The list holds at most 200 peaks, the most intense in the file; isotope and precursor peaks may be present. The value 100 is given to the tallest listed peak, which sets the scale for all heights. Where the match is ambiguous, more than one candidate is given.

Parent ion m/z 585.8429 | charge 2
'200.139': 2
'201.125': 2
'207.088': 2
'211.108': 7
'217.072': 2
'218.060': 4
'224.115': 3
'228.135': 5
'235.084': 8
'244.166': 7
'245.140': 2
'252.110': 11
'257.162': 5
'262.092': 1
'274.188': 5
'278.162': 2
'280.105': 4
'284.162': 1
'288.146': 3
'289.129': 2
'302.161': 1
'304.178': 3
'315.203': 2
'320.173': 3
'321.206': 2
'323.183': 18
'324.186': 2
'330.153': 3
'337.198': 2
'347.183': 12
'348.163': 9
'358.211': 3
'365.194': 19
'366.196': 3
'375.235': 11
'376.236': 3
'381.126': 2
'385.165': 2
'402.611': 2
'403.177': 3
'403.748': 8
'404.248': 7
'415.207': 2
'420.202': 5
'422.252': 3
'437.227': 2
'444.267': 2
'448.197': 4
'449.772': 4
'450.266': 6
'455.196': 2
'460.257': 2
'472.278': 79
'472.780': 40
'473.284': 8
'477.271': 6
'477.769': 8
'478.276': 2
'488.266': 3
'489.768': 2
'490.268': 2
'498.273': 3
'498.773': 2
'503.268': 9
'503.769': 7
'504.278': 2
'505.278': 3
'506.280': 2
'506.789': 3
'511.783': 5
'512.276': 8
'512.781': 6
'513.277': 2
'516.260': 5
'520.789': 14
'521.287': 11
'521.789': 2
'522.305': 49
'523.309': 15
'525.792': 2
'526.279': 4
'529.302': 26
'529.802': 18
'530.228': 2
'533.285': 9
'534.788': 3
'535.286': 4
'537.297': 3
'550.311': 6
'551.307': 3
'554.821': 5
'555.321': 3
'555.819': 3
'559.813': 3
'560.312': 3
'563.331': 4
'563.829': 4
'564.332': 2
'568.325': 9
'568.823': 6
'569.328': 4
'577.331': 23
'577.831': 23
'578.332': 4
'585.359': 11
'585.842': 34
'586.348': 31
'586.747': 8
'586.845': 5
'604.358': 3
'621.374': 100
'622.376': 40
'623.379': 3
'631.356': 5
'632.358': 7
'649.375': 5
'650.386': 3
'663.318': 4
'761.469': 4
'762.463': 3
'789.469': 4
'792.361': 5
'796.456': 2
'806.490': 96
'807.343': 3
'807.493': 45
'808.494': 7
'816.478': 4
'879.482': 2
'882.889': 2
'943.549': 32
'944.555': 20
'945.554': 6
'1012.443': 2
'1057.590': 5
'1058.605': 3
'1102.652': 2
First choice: LNHK[+57.0215]VFTVR (90%)
Modifications: carbamidomethylation on K4; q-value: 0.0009; Observed mass: 1169.671 Da
Fragment ions: {"200.139": "a2", "201.125": "internal-TV", "211.108": "b2-17", "224.115": "internal-NH-28", "228.135": "b2", "252.110": "internal-NH", "257.162": "y2-17", "274.188": "y2", "323.183": "internal-HK[+57.0215]", "324.186": "internal-HK[+57.0215] M+1", "337.198": "a3", "347.183": "b3-18", "358.211": "y3-17", "365.194": "b3", "366.196": "b3 M+1", "375.235": "y3", "376.236": "y3 M+1", "403.748": "y6^2", "404.248": "y6^2 M+1", "422.252": "internal-HK[+57.0215]V", "437.227": "internal-NHK[+57.0215]", "472.278": "y7^2", "472.780": "y7^2 M+1", "473.284": "y7^2 M+2", "505.278": "y4-17", "520.789": "y8-17^2", "521.287": "y8-17^2 M+1", "521.789": "y8-17^2 M+2", "522.305": "y4", "523.309": "y4 M+1", "529.302": "y8^2", "529.802": "y8^2 M+1", "533.285": "b4-17", "550.311": "b4", "577.331": "p-17^2", "577.831": "p-17^2 M+1", "578.332": "p-17^2 M+2", "585.842": "p^2", "586.348": "p^2 M+1", "586.845": "p^2 M+2", "621.374": "y5", "622.376": "y5 M+1", "623.379": "y5 M+2", "632.358": "b5-17", "649.375": "b5", "789.469": "y6-17", "806.490": "y6", "807.493": "y6 M+1", "808.494": "y6 M+2", "879.482": "b7-18", "943.549": "y7", "944.555": "y7 M+1", "945.554": "y7 M+2", "1057.590": "y8"}

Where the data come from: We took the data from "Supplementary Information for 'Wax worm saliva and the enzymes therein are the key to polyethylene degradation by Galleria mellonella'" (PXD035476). Source organism: Galleria mellonella. The study asks whether wax worm (Galleria mellonella larva) saliva and its enzymes oxidize and depolymerize polyethylene. Saliva proteins were profiled by shotgun proteomics, and fractions from size exclusion and ion exchange chromatography were analysed to narrow down candidate oxidases. Conditions of this sample: material: saliva; time: larva; medium: beeswax. Proteolysis: trypsin. Mass spectrometer used: Q Exactive HF.